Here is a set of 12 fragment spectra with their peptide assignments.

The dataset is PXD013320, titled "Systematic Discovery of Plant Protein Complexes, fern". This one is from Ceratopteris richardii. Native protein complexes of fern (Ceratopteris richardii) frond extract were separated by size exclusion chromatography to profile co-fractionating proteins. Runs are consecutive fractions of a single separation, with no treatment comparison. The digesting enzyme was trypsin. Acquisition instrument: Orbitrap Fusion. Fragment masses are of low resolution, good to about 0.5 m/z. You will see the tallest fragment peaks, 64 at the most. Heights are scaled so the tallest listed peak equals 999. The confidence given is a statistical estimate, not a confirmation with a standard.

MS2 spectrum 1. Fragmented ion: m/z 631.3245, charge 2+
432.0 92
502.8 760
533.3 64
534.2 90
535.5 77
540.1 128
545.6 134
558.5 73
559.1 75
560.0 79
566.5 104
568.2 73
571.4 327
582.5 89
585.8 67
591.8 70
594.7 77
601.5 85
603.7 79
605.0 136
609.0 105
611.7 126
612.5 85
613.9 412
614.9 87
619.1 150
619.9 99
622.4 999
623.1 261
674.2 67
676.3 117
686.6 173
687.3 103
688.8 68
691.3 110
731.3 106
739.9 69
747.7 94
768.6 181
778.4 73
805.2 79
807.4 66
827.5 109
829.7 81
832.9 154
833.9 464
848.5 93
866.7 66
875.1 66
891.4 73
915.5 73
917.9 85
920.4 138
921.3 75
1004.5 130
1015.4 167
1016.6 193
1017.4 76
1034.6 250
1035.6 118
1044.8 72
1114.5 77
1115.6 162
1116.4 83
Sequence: LNNSFDPLDVK (0.99)
Molecular formula: C56H88N14O19; Intensity explained: 28%; Neutral mass: 1260.634 Da
Peaks accounted for: {"y5": 571.4, "y8": 920.4, "y9": 1034.6, "b6": 691.3, "b9": 1016.6, "b10": 1115.6, "precursor-H2O^2": 622.4, "y8 iso1": 921.3, "b9 iso1": 1017.4, "y9 iso1": 1035.6, "b10 iso1": 1116.4}

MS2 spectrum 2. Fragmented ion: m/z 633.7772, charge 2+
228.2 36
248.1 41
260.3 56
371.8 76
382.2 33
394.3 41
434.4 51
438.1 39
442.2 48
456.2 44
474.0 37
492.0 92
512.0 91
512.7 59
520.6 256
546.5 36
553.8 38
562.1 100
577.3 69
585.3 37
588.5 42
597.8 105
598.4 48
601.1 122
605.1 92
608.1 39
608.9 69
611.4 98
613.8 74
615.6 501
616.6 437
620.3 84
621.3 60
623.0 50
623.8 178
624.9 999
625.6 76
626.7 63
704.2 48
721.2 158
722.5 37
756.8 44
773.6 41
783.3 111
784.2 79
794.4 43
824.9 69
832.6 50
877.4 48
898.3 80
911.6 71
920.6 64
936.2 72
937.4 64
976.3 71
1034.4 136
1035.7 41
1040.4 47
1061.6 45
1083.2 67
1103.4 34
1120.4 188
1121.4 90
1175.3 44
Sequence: GSDASQTGSDTLQ (0.98)
Molecular formula: C48H79N15O25; Intensity explained: 26%; Neutral mass: 1265.540 Da
Peaks accounted for: {"y6": 620.3, "y7": 721.2, "y9": 936.2, "b12": 1120.4, "b12-NH3": 1103.4, "precursor-H2O^2": 624.9, "b12 iso1": 1121.4}

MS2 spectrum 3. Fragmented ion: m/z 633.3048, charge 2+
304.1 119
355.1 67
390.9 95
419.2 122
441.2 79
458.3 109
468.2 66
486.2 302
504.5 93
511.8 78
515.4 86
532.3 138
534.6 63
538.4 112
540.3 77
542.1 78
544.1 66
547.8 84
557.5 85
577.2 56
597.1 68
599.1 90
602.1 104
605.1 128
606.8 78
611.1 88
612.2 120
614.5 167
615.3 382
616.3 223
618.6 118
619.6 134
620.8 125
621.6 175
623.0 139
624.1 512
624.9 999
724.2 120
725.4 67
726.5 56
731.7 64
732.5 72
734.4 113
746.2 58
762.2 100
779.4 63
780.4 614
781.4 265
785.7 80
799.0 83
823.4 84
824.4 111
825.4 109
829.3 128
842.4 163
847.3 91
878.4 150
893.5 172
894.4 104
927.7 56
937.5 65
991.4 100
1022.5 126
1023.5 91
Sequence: DGAELFTIDER (0.99)
Molecular formula: C54H84N14O21; Intensity explained: 40%; Neutral mass: 1264.595 Da
Peaks accounted for: {"y2": 304.1, "y3": 419.2, "y4": 532.3, "y6": 780.4, "y6^2": 390.9, "y7": 893.5, "y8": 1022.5, "y8^2": 511.8, "b5": 486.2, "b7": 734.4, "b4-H2O": 355.1, "b5-H2O": 468.2, "b6-H2O": 615.3, "b8-H2O": 829.3, "a5": 458.3, "precursor-H2O^2": 624.1, "y6 iso1": 781.4, "y7 iso1": 894.4, "y8 iso1": 1023.5}

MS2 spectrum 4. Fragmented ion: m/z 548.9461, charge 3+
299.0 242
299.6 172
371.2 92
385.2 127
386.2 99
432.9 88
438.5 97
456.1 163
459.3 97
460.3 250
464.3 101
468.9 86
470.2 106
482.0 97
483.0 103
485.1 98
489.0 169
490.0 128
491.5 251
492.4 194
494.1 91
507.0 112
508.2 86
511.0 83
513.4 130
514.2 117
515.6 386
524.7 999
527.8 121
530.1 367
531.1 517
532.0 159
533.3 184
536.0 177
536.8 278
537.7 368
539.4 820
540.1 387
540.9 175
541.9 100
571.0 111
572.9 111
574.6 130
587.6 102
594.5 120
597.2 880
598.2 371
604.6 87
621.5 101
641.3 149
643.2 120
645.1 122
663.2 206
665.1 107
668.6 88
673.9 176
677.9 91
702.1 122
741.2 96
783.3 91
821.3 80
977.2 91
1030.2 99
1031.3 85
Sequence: EGLSYIAENAPDPIR (0.90)
Molecular formula: C72H113N19O25; Intensity explained: 23%; Neutral mass: 1643.816 Da
Peaks accounted for: {"y3": 385.2, "y5": 597.2, "y6": 668.6, "b10^2": 524.7, "b10-H2O^2": 515.6, "y5 iso1": 598.2}

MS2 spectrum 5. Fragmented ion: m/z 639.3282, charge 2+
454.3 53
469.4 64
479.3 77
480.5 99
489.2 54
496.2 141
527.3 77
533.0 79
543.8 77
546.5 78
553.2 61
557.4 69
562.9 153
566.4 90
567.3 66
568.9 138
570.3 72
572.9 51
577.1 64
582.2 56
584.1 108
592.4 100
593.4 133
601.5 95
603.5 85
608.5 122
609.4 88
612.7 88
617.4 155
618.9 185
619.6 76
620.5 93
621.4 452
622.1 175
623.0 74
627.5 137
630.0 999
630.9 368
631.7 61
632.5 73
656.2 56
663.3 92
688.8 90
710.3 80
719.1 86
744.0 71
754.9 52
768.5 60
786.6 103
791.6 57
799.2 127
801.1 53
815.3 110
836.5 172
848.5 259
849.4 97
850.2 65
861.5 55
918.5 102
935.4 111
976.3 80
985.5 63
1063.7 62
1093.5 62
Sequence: VDSQGQALGAGFK (0.99)
Molecular formula: C55H88N16O19; Intensity explained: 23%; Neutral mass: 1276.642 Da
Peaks accounted for: {"y5": 479.3, "y6": 592.4, "y7": 663.3, "y9": 848.5, "y11": 1063.7, "precursor-H2O^2": 630.0, "y9 iso1": 849.4}

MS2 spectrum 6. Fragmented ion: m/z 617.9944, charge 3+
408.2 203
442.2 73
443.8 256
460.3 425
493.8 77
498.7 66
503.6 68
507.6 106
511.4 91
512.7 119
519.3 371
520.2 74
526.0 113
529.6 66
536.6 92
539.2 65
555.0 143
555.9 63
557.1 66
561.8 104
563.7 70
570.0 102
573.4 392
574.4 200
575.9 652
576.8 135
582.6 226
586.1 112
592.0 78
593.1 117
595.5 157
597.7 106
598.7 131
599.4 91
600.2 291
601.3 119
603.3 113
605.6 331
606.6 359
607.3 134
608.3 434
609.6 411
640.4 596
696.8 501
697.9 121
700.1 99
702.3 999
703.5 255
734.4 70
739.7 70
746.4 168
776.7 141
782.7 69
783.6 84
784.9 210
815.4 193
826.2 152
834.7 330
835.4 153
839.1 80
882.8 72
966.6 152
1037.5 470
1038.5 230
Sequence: ALVISHDTEAIEIPSEK (0.90)
Molecular formula: C81H134N20O29; Intensity explained: 51%; Neutral mass: 1850.961 Da
Peaks accounted for: {"y4": 460.3, "y5": 573.4, "y6": 702.3, "y7": 815.4, "y7^2": 408.2, "y8^2": 443.8, "y14^2": 784.9, "y15^2": 834.7, "b9": 966.6, "b10": 1037.5, "b10^2": 519.3, "b11^2": 575.9, "b12^2": 640.4, "b13^2": 696.8, "y4-H2O": 442.2, "b6-H2O": 603.3, "y6 iso1": 703.5, "b10 iso1": 1038.5}

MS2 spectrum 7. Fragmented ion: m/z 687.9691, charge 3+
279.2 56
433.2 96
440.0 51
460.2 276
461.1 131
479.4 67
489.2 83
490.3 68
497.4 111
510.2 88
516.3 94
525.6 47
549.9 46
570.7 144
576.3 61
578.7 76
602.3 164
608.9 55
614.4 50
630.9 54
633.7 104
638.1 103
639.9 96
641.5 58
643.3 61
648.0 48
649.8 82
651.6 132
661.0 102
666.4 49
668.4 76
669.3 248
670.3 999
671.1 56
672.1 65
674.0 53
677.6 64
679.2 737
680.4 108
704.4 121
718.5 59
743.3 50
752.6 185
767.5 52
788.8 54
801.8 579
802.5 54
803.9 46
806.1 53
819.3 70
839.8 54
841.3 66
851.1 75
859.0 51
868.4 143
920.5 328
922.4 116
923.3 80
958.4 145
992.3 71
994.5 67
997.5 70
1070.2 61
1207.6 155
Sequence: SSHSSDEEPIASM[Oxidation]EVPSEK (0.99)
Molecular formula: C83H132N22O37S; Intensity explained: 37%; Neutral mass: 2060.885 Da
Peaks accounted for: {"y4": 460.2, "y8": 922.4, "y9^2": 497.4, "y11^2": 602.3, "y14^2": 788.8, "b11^2": 570.7, "b12^2": 614.4, "b14^2": 752.6, "b15^2": 801.8, "b18^2": 958.4, "y6-H2O": 670.3, "y8 iso1": 923.3}

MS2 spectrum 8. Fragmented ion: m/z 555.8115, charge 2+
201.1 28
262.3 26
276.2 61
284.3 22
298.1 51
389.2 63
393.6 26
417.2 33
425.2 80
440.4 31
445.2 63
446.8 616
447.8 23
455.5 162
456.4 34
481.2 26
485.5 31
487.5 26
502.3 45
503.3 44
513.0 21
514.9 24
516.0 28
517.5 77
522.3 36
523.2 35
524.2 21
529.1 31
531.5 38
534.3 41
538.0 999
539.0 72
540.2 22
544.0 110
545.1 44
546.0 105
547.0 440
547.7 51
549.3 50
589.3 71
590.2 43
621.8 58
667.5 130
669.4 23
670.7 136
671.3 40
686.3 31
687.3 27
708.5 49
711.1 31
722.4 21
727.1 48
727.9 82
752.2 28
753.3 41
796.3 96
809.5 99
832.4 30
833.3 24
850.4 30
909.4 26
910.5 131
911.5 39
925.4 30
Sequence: LSTGYSILTR (0.99)
Molecular formula: C49H83N13O16; Intensity explained: 33%; Neutral mass: 1109.608 Da
Peaks accounted for: {"y2": 276.2, "y3": 389.2, "y4": 502.3, "y5": 589.3, "y7": 809.5, "y8": 910.5, "b2": 201.1, "b5": 522.3, "b7": 722.4, "y8-H2O^2": 446.8, "b3-H2O": 284.3, "precursor-H2O^2": 547.0, "y8 iso1": 911.5}

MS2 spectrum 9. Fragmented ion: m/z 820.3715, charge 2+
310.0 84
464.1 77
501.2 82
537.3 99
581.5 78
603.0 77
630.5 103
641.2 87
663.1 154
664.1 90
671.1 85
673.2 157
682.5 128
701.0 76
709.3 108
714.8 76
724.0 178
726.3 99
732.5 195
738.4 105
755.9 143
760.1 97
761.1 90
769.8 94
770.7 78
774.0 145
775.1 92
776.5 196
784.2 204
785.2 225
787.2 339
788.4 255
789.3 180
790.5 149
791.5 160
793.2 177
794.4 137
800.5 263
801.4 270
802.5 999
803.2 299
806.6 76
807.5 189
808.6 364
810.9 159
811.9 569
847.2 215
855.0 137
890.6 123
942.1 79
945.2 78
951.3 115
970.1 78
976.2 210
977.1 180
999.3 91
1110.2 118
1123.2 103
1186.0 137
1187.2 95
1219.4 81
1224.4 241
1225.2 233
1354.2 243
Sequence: ASQETFESSHDVFR (0.99)
Molecular formula: C70H102N20O26; Intensity explained: 12%; Neutral mass: 1638.728 Da
Peaks accounted for: {"y5": 673.2, "y6": 760.1, "y7": 847.2, "y8": 976.2, "y10": 1224.4, "b6": 664.1, "b7": 793.2, "b11": 1219.4}

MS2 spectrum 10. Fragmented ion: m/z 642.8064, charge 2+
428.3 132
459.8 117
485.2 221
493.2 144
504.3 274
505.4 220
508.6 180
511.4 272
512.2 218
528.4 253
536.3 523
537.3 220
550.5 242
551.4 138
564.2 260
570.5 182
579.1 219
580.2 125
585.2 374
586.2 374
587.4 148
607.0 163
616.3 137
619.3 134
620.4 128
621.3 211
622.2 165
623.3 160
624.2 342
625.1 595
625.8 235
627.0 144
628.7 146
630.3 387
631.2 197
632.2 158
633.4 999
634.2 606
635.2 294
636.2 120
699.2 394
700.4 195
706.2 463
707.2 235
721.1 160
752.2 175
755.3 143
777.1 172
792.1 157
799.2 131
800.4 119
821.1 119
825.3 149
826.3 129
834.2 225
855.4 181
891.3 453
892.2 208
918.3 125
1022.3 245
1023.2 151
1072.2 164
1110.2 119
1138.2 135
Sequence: FDMGGAAAAFGAAK (0.99)
Molecular formula: C57H85N15O17S; Intensity explained: 28%; Neutral mass: 1283.598 Da
Peaks accounted for: {"y5": 493.2, "y6": 564.2, "y7": 635.2, "y8": 706.2, "y10": 834.2, "y11": 891.3, "y12": 1022.3, "b6": 579.1, "b8": 721.1, "precursor-H2O^2": 633.4, "y7 iso1": 636.2, "y8 iso1": 707.2, "y11 iso1": 892.2, "y12 iso1": 1023.2}

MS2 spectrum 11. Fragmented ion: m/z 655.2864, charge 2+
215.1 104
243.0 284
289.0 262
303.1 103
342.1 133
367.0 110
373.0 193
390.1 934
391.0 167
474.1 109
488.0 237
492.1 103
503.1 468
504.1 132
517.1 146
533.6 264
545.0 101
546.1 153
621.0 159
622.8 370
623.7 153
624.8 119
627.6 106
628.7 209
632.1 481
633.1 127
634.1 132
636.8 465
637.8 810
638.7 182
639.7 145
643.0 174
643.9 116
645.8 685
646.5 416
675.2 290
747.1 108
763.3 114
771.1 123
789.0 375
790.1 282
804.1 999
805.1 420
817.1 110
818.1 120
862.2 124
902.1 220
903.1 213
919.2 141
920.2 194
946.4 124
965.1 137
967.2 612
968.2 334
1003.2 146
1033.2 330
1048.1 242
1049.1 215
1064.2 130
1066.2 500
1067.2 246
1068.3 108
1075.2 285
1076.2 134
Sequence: EFNDGDEITNR (0.99)
Molecular formula: C53H80N16O23; Intensity explained: 41%; Neutral mass: 1308.558 Da
Peaks accounted for: {"y2": 289.0, "y3": 390.1, "y4": 503.1, "y5": 632.1, "y6": 747.1, "y7": 804.1, "y8": 919.2, "y9": 1033.2, "y9^2": 517.1, "b8": 920.2, "b4-H2O": 488.0, "b5-H2O": 545.0, "b7-H2O": 789.0, "b9-H2O": 1003.2, "b3-H2O or y3-NH3": 373.0, "b8-H2O or y8-NH3": 902.1, "precursor-H2O^2": 645.8, "y4 iso1": 504.1, "y5 iso1": 633.1, "y7 iso1": 805.1}

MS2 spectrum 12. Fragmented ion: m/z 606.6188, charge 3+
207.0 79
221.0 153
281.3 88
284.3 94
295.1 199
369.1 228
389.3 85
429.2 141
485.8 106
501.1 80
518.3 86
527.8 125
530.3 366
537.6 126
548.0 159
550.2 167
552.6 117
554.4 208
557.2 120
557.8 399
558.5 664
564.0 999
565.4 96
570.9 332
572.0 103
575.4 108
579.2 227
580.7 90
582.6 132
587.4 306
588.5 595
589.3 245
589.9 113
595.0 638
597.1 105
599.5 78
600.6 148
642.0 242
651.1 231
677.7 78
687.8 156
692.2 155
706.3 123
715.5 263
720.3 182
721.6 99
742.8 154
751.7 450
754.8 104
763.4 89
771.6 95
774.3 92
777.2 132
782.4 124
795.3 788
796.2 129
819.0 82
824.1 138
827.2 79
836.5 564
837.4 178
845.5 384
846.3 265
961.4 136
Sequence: GATSEQHHLHSDEIEK (0.99)
Molecular formula: C75H116N24O29; Intensity explained: 37%; Neutral mass: 1816.835 Da
Peaks accounted for: {"y3": 389.3, "y4": 518.3, "y6": 720.3, "y8^2": 485.8, "y9^2": 554.4, "y12^2": 751.7, "y13^2": 795.3, "y13^3": 530.3, "y14^2": 845.5, "y14^3": 564.0, "b9": 961.4, "b12^2": 651.1, "b13^2": 715.5, "b15^2": 836.5, "y11-H2O^2": 677.7, "b15-H2O^2": 827.2}